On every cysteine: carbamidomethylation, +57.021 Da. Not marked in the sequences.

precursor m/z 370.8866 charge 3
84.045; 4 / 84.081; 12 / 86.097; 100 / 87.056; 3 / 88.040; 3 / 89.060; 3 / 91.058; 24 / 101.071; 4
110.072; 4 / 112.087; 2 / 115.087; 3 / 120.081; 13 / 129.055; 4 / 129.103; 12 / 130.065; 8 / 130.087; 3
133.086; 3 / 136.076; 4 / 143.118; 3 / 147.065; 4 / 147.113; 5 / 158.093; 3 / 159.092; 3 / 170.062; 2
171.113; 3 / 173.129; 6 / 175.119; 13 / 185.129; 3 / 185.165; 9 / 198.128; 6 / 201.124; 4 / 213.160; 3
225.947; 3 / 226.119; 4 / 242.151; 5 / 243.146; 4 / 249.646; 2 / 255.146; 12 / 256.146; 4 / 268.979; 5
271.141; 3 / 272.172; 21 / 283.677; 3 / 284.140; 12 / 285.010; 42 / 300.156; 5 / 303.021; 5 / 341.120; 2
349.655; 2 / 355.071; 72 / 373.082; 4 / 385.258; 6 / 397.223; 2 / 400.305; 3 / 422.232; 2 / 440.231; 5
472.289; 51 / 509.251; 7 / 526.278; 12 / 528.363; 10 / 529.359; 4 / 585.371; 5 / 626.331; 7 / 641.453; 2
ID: NKPWISLPR
P(correct): 0.99
Mods: none
Elemental formula: C52H83N15O12
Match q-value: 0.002
Measured neutral mass: 1109.638 Da
Identified fragments: 84.081 [imm K-NH3], 86.097 [imm L/I], 87.056 [a1], 112.087 [imm R-NH3], 158.093 [y1-NH3], 159.092 [imm W], 173.129 [int IS-CO], 175.119 [y1], 201.124 [int IS], 226.119 [b2-NH3], 243.146 [b2], 255.146 [y2-NH3], 256.146 [int PW-CO], 272.172 [y2], 284.140 [int PW], 385.258 [y3], 397.223 [int PWI], 472.289 [y4], 509.251 [b4-NH3], 526.278 [b4], 585.371 [y5]

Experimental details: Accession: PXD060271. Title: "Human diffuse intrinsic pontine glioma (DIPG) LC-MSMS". The biological source of the sample is Homo sapiens. enzyme=trypsin. MS2 spectra: HCD, acquired on Q Exactive HF.